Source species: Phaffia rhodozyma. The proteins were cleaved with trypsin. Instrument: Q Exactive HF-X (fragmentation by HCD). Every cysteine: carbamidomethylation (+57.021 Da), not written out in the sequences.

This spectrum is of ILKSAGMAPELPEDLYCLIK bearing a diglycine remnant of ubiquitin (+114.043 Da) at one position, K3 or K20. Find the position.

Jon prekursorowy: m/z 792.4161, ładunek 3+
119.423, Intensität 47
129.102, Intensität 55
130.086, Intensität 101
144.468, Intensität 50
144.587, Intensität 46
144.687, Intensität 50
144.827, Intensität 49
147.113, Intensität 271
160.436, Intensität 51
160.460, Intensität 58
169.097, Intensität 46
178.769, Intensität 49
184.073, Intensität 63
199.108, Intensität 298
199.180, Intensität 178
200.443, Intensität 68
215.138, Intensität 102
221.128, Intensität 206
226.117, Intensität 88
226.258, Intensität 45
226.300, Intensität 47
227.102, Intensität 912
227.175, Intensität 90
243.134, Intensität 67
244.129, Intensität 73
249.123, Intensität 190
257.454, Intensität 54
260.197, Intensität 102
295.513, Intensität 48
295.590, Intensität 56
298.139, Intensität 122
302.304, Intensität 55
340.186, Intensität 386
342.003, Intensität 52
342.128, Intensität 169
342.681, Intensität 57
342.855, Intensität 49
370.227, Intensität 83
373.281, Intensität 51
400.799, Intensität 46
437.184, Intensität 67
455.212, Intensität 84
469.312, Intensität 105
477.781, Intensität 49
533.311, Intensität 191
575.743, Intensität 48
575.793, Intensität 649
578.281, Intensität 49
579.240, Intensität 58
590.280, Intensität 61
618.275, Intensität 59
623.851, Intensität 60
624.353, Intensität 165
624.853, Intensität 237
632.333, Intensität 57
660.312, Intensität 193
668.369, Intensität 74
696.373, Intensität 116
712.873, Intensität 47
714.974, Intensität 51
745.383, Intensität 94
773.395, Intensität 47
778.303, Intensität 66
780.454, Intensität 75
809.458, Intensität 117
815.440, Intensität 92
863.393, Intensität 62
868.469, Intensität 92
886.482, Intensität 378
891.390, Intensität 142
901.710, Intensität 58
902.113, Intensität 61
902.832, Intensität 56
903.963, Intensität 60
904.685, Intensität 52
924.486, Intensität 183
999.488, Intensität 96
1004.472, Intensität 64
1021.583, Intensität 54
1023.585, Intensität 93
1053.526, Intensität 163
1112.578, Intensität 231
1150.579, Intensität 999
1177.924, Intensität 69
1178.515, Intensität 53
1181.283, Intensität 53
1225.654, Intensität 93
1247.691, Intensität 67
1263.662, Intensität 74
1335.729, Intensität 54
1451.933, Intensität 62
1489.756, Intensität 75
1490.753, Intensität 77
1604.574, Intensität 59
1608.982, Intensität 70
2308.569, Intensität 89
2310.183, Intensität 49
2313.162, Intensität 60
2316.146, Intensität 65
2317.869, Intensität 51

The observation of y9^2 at 575.793, b8 at 886.482 and y9 at 1150.579 is consistent with K3 and inconsistent with K20. Result: site K3, ILK(+114.04)SAGMAPELPEDLYCLIK.

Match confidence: 0.99
Annotation:
- y1, 147.113
- y2, 260.197
- y3, 373.281
- y4, 533.311
- y5, 696.373
- y6, 809.458
- y7, 924.486
- y8, 1053.526
- y9, 1150.579
- y9^2, 575.793
- y10, 1263.662
- y10^2, 632.333
- y12, 1489.756
- y12^2, 745.383
- b2, 227.175
- b3, 469.312
- b7, 815.440
- b8, 886.482
- b10, 1112.578
- b11, 1225.654
- y1-H2O, 129.102
- y1-NH3, 130.086
- b8-H2O, 868.469
- a2, 199.180
- APE internal, 298.139
- PEL internal, 340.186
- PED internal, 342.128
- LYC internal, 437.184
- LPED internal, 455.212
- PEDLY internal, 618.275
- PEDLYC internal, 778.303
- y12+i, 1490.753